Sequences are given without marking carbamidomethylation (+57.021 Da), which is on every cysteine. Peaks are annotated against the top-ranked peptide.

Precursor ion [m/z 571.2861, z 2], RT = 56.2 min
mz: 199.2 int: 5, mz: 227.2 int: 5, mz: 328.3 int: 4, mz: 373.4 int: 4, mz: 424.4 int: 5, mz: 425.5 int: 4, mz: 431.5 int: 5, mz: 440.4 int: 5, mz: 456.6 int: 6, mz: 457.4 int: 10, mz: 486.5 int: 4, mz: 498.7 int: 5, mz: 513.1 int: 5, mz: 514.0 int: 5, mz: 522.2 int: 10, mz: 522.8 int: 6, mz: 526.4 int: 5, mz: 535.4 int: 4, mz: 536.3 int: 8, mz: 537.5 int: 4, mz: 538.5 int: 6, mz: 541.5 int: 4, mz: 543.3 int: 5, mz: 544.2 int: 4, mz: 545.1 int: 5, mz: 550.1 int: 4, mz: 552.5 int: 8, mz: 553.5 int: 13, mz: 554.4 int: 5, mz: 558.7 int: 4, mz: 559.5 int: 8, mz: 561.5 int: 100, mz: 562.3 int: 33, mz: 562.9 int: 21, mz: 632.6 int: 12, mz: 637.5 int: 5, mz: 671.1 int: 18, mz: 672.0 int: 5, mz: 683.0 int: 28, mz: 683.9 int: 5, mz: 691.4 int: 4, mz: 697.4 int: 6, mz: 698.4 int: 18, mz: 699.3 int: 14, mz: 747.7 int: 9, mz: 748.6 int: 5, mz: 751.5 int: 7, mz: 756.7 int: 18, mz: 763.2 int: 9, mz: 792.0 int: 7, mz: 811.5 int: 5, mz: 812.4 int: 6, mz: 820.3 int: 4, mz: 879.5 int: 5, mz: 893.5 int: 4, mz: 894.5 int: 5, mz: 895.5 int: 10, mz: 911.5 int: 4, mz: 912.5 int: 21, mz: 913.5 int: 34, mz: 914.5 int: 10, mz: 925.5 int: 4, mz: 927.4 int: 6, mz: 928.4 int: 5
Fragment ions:
mz,ion
536.3,y(4)
637.5,y(5) +T
879.5,y(7) +QN
Leading candidate: FDQNTYVVR (high)
PTMs: none; Elemental formula: C51H76N14O16; Calculated monoisotopic mass: 1140.5564 Da; Explained intensity: 3%; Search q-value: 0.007

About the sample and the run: Sample origin: Magallana gigas. The peptides result from digestion with trypsin. The fragmentation method was CID. Expect fragment mass errors of up to 0.5 m/z.